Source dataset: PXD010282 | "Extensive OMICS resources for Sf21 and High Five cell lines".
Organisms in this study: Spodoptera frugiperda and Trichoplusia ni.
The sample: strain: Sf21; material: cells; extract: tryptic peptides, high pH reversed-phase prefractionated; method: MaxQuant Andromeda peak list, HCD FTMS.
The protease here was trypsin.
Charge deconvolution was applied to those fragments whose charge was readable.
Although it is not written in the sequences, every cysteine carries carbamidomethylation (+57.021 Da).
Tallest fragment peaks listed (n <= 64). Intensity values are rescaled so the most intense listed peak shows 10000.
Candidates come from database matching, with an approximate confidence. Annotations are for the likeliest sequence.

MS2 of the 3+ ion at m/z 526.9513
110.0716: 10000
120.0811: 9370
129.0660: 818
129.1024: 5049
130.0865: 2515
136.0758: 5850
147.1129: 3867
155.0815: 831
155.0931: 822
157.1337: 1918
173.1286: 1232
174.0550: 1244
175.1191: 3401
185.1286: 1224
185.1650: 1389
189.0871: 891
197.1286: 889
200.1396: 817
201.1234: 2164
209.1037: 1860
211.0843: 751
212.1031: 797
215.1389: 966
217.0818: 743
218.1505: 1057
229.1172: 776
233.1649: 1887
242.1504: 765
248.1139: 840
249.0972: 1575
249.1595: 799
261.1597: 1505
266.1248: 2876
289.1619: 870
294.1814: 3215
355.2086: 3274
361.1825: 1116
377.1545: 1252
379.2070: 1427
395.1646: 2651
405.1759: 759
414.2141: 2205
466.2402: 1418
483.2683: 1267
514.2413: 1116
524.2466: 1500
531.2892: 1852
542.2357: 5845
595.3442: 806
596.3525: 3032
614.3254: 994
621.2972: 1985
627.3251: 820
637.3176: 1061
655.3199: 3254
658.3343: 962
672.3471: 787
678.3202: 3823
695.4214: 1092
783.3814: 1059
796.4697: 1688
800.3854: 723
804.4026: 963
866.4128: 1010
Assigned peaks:
m/z 147.1129: y1+ +K
m/z 218.1505: y2+ +A
m/z 355.2086: y3+ +H
m/z 483.2683: y4+ +Q
m/z 596.3525: y5+ +L
m/z 695.4214: y6+ +V
m/z 796.4697: y7+ +T
m/z 266.1248: b2+ +HQ
m/z 395.1646: b3+ +E
m/z 542.2357: b4+ +F
m/z 655.3199: b5+ +L
m/z 783.3814: b6+ +Q
m/z 129.1024: y1-H2O+
m/z 130.0865: y1-NH3+
m/z 200.1396: y2-H2O+
m/z 201.1234: y2-NH3+
m/z 466.2402: y4-NH3+
m/z 248.1139: b2-H2O+
m/z 249.0972: b2-NH3+
m/z 377.1545: b3-H2O+
m/z 866.4128: b7-H2O+
m/z 672.3471: b11-H2O++
m/z 514.2413: a4+
m/z 627.3251: a5+
m/z 209.1037: int. HA
m/z 233.1649: int. FL-CO
m/z 242.1504: int. LQ
m/z 261.1597: int. FL
m/z 379.2070: int. LQH
m/z 405.1759: int. QEF
m/z 110.0716: immonium H
m/z 120.0811: immonium F
Hits:
* HQEFLQTVLQHAK: 99%
Monoisotopic mass: 1577.8314 Da; Precursor error: +0.4 ppm; Residues the ladder does not order: H1-Q2